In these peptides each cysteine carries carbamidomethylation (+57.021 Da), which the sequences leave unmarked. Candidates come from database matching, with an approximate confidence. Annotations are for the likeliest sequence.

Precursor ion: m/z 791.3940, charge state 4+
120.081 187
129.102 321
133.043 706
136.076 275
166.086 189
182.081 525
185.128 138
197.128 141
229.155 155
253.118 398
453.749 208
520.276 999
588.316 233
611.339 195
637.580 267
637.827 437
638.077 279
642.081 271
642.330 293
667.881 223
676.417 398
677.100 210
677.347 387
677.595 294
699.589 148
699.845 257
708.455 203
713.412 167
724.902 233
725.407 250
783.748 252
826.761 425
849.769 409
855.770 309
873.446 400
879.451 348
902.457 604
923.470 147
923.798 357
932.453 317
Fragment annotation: {"immonium C(cam)": 133.043, "y1": 182.081, "b22+++": 826.761, "y2": 253.118, "b24+++": 879.451, "b23+++": 855.770, "immonium Y": 136.076, "b21+++": 783.748, "b13++ isotope": 725.407, "b13++": 724.902, "b12++": 667.881, "b8++": 453.749, "b11++": 611.339}
Leading candidate: SRNSKPVHTTILNPHIHLMGDESACIAY picked at isotope +1
Match confidence: 0.65
Lower-ranked matches: SRNSKPVHTTILN[Deamidated]PHIHLMGDESACIAY [0.10]

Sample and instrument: In terms of species, the sample is from Homo sapiens. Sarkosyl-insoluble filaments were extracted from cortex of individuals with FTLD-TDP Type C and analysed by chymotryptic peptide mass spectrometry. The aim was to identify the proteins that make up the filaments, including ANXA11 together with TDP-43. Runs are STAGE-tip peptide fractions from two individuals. Sample conditions: material: prefrontal cortex, sarkosyl-insoluble filament extract; clinical group: FTLD-TDP type C; extract: sarkosyl-insoluble, chymotrypsin digest; fraction: 3. Digestion enzyme: chymotrypsin. How were the spectra acquired? On Q Exactive Plus, using HCD.